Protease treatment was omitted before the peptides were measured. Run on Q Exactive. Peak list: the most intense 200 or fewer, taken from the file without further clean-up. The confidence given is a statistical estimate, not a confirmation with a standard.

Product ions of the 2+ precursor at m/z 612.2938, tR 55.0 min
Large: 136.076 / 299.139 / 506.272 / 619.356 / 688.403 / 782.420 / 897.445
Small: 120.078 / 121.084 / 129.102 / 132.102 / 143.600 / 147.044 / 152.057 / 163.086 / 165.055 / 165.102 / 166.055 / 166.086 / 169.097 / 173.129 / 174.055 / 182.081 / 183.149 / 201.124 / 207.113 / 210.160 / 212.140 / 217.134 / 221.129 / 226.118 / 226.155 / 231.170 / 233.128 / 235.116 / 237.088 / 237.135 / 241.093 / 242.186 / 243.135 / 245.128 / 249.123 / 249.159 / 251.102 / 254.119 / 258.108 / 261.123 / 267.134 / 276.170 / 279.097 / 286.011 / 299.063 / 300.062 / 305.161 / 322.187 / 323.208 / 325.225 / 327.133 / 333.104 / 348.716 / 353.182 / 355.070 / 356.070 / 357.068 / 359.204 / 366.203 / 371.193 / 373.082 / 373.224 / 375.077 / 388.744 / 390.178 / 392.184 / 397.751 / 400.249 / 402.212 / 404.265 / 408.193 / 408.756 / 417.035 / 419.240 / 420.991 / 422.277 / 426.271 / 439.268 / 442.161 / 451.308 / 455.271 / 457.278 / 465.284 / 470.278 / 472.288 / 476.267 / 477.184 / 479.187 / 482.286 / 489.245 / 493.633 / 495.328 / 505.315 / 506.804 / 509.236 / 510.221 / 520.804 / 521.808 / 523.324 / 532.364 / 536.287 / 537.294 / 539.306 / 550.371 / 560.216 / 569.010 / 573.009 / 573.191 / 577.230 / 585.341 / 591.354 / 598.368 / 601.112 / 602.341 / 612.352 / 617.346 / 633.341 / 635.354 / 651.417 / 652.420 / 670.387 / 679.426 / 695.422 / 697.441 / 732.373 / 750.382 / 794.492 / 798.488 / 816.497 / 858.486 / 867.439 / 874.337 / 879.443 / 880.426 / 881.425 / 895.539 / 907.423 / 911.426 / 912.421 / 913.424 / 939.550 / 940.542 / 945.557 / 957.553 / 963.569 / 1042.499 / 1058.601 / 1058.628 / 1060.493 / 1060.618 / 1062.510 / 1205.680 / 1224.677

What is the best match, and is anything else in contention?
  YYDYISPRF (99%)

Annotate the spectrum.
mz,ion
136.076,immonium Y
166.086,y1
173.129,int. IS-28
201.124,int. IS
245.128,y4-17^2
251.102,int. YD-28
279.097,int. YD
299.139,a2
305.161,y2-17
322.187,y2
327.133,b2
392.184,int. DYI
402.212,y3-17
419.240,y3
442.161,b3
489.245,y4-17
506.272,y4
619.356,y5
782.420,y6
879.443,y7-18
880.426,y7-17
881.425,y7-17 isotope
897.445,y7
1042.499,y8-18
Likely interfering peptide: YPFKPPKVTF/2 at m/z 612.35, with b2 261.123, y2 267.134, y3 366.203, b3 408.193, b4 536.287, b5 633.341, y6 688.403, y7 816.497, b7 858.486, b8 957.553, y8 963.569, b9 1058.601, y9 1060.618